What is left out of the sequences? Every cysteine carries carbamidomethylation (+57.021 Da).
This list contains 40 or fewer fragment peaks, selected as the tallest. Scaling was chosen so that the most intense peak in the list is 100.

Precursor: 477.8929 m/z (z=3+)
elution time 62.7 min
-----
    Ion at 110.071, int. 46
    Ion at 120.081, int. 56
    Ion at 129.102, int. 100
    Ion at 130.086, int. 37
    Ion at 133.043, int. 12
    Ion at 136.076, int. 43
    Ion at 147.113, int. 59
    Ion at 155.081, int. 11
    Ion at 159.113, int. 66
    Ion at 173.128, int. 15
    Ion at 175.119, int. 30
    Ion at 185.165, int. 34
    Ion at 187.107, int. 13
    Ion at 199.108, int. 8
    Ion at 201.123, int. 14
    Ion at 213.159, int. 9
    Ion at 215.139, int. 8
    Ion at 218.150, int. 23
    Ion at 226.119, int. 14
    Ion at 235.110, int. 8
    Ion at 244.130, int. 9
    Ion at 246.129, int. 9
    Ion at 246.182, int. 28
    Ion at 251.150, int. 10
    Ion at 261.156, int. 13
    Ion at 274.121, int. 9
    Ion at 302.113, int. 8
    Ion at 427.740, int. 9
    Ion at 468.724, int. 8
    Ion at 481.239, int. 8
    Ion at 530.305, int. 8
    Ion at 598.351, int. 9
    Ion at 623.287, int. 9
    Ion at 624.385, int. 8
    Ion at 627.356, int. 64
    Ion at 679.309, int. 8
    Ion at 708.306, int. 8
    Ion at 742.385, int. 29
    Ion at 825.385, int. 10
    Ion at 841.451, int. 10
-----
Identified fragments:
- 147.113: y1 +K
- 218.150: y2 +A
- 679.309: y6
- 623.287: y11++
- 187.107: b2 +SV
- 244.130: b3 +G
- 129.102: y1-H2O
- 130.086: y1-NH3
- 201.123: y2-NH3
- 226.119: b3-H2O
- 159.113: a2
- 110.071: imm. H
- 133.043: imm. C(cam)
Peptide call: SVGVCHLCVSDAK, probability 0.90
Modified residues: only the fixed ones | Molecular formula: C58H98N18O20S2 | Calculated mass: 1430.6646 Da | Precursor mass error: -5.4 ppm | Matched intensity: 47% | Bond coverage: 5 of 12 | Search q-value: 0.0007 | Observed mass: 1430.657 Da | Order not fixed by the main ion series: S1-V2, V4-L7, C8-D11

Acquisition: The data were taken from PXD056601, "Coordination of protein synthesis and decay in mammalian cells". Species of origin: Mus musculus. The proteins had been digested by trypsin. Fragmentation was carried out by HCD, with Orbitrap Exploris 480 as the instrument.